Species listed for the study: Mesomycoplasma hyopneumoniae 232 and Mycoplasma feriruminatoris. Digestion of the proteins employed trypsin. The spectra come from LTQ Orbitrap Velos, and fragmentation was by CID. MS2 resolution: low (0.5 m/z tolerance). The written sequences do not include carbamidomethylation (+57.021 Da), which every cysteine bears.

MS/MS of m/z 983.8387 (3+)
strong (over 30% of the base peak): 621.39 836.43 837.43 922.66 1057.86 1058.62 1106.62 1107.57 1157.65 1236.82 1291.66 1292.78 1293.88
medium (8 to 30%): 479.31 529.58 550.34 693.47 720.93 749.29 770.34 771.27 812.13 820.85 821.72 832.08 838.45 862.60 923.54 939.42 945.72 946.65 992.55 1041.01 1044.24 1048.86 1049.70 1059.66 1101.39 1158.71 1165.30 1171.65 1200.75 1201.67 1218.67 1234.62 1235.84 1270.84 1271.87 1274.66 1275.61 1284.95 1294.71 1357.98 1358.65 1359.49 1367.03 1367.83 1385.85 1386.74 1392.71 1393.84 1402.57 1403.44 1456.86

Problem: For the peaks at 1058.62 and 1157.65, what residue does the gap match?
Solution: The match is valine (V): gap 99.03, residue mass 99.07.

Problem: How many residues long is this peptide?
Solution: Residues: 29.

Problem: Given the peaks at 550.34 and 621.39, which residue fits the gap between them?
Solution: The residue mass of alanine (A) is 71.04, which matches the gap of 71.05.

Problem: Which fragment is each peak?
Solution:
m/z 550.34: y5
m/z 621.39: y6 +A
m/z 749.29: y7 +Q
m/z 836.43: y8 +S
m/z 992.55: y10 +GV
m/z 1106.62: y11 +N
m/z 1234.62: y12 +Q
m/z 1291.66: y13 +G
m/z 1392.71: y14 +T
m/z 1058.62: b10
m/z 1157.65: b11 +V
m/z 1270.84: b12 +I
m/z 1385.85: b13 +D
m/z 693.47: b13^2
m/z 1456.86: b14 +A
m/z 922.66: b18^2
m/z 1057.86: b21^2 +NGV
m/z 1101.39: b22^2 +S
m/z 1165.30: b23^2 +Q
m/z 1200.75: b24^2 +A
m/z 1367.03: b27^2 +ANF
m/z 1402.57: b28^2 +A
m/z 1274.66: y13-17
m/z 479.31: y4 or b5
m/z 837.43: y8 13C
m/z 1107.57: y11 13C
m/z 1158.71: b11 13C
m/z 1271.87: b12 13C
m/z 1275.61: y13-17 13C
m/z 1386.74: b13 13C

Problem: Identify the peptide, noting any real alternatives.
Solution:
* VPNAPHESLLVIDATTGQNGVSQAANFAK, probability 0.99

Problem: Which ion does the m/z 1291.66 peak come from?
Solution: The ion y13 gives the peak at m/z 1291.66; it corresponds to the last 13 residues (GQNGVSQAANFAK), charge 1+.

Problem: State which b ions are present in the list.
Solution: b10, b11, b12, b13, b14, b18, b21, b22, b23, b24, b27 and b28.

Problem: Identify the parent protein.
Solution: Signal recognition particle receptor FtsY (ftsY, Q602E2, Mesomycoplasma hyopneumoniae), residues 239 to 267.

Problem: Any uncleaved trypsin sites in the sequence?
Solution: Zero.